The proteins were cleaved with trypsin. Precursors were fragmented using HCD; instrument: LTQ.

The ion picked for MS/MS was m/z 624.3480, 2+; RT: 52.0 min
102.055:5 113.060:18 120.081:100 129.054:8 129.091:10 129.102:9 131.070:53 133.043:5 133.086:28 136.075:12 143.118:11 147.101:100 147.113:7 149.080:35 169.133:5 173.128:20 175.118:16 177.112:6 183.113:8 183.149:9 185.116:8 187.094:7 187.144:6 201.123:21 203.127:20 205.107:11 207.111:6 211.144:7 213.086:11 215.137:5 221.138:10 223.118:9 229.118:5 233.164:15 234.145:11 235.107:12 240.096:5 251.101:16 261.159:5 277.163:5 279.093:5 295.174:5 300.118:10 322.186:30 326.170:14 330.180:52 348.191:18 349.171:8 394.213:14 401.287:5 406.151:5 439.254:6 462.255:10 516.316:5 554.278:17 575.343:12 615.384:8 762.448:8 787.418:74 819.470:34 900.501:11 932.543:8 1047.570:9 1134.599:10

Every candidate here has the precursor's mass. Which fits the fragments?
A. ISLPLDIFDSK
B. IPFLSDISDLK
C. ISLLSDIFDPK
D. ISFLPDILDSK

Pick D, ISFLPDILDSK.

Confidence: 99%
Annotated peaks:
* 120.081 = imm F
* 129.102 = y1-H2O
* 147.113 = y1
* 173.128 = a2
* 183.113 = b2-H2O
* 201.123 = b2
* 234.145 = y2
* 326.170 = int. LPD
* 330.180 = b3-H2O
* 348.191 = b3
* 349.171 = y3
* 394.213 = y7++
* 439.254 = int. LPDI
* 462.255 = y4
* 554.278 = int. PDILD
* 575.343 = y5
* 787.418 = y7
* 900.501 = y8
* 1047.570 = y9
* 1134.599 = y10